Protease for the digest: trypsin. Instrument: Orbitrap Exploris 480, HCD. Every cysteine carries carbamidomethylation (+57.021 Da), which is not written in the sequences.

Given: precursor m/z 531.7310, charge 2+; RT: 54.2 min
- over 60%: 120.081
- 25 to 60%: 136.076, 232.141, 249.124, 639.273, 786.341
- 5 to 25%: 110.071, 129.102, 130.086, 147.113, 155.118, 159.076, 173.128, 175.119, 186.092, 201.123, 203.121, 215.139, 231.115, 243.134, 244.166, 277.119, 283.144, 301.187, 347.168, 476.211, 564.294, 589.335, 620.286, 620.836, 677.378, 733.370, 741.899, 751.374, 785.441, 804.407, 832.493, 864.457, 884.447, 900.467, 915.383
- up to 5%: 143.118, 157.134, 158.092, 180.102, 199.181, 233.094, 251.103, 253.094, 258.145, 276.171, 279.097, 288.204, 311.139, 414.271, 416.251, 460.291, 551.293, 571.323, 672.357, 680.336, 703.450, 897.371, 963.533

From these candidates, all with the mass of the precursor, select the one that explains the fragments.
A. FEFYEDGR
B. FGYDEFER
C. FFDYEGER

Choice A (FEFYEDGR). A count of matched b and y ions gives 8 for A, 2 for B and 2 for C.

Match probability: 0.99
Marked peaks: imm F (120.081), imm Y (136.076), y1-NH3+ (158.092), y1+ (175.119), y2+ (232.141), a2+ (249.124), b2+ (277.119), y5-H2O++ (311.139), y3+ (347.168), y4+ (476.211), y5+ (639.273), y6+ (786.341), y7-H2O+ (897.371), y7+ (915.383)